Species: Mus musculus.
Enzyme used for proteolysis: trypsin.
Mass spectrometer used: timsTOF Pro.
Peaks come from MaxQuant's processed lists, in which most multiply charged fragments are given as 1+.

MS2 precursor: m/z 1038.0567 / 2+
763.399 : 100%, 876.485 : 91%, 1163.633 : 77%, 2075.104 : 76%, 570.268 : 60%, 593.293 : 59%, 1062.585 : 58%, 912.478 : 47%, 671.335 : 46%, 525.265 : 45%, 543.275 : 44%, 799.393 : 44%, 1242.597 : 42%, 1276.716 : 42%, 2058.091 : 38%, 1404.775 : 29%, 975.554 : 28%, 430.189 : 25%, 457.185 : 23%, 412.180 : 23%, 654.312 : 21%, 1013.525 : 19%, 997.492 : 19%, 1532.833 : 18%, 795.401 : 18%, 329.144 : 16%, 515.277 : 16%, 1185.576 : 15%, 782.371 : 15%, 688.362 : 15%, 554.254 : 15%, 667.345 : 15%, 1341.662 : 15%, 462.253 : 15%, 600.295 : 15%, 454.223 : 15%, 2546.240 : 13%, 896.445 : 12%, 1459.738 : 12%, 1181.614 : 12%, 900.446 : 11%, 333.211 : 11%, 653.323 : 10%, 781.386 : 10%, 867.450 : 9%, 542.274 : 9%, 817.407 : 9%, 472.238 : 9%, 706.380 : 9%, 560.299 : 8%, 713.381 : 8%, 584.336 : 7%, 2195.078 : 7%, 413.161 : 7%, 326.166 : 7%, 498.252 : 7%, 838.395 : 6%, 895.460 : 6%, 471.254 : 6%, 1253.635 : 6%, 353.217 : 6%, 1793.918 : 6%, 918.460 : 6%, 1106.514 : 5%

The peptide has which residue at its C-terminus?
That is lysine (K).

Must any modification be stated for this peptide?
No reportable modification.

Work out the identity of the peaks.
333.211: y3
462.253: y4
593.293: y5
706.380: y6
763.399: y7
876.485: y8
975.554: y9
1062.585: y10
1163.633: y11
1276.716: y12
1404.775: y13
1532.833: y14
329.144: b3
430.189: b4
543.275: b5
671.335: b6
799.393: b7
912.478: b8
1013.525: b9
688.362: y6-H2O
412.180: b4-H2O
525.265: b5-H2O
653.323: b6-H2O
654.312: b6-NH3
781.386: b7-H2O
782.371: b7-NH3
1181.614: b11-H2O
2075.104: parent
471.254: internal TLQQ
472.238: internal QETL

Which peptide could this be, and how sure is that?
AQETLQQLTSVLGLMESVK
Assignment confidence: 0.99